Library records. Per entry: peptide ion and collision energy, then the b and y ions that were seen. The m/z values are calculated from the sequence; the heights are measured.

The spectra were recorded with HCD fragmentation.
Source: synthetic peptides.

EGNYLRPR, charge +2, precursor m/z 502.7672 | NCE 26
175.119	10	y1
187.071	5	b2
271.182	1	y4^2
272.172	33	y2
301.114	7	b3
352.714	5	y5^2
409.735	4	y6^2
428.273	4	y3
438.246	100	y7^2
464.178	2	b4
541.357	8	y4
577.262	1	b5
704.420	3	y5
733.363	16	b6
830.416	6	b7

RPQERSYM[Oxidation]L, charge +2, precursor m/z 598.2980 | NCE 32
132.102	24	y1
254.161	24	b2
279.137	34	y2
334.185	58	b5^2
377.701	38	b6^2
442.201	7	y3
459.233	37	b7^2
511.262	40	b4
520.247	29	y8^2
532.751	100	b8^2
685.334	20	y5
942.435	14	y7
1039.488	75	y8

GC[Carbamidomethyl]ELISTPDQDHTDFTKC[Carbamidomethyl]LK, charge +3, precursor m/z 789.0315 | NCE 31
147.113	8	y1
218.059	66	b2
260.197	8	y2
347.102	88	b3
420.228	21	y3
460.186	48	b4
548.323	6	y4
573.270	9	b5
575.290	3	y9^2
649.370	6	y5
660.302	2	b6
696.832	12	y11^2
754.346	6	y12^2
761.350	2	b7
796.439	12	y6
802.872	95	y13^2
853.396	33	y14^2
896.912	100	y15^2
911.466	7	y7
953.454	44	y16^2
1009.996	18	y17^2
1012.513	10	y8
1074.518	11	y18^2
1149.572	16	y9
1264.599	5	y10
1604.737	5	y13